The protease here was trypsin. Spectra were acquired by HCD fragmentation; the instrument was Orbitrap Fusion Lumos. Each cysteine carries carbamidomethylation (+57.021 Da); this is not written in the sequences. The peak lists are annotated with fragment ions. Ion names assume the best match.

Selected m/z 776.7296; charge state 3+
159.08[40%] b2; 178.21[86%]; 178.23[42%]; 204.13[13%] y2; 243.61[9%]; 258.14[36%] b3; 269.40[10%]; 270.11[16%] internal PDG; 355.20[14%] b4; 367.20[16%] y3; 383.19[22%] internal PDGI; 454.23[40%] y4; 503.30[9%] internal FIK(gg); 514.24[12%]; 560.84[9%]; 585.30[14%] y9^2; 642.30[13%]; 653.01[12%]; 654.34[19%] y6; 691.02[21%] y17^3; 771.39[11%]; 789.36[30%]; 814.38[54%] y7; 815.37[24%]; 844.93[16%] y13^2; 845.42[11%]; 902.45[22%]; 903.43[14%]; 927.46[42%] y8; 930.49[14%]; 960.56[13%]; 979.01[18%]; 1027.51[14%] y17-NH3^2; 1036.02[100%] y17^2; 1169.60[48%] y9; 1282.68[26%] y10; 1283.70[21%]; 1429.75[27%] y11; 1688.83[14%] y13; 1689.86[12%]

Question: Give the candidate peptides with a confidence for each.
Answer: TGVPDGIMQFIK(gg)LCTVSYGK
Reliability: high, 99%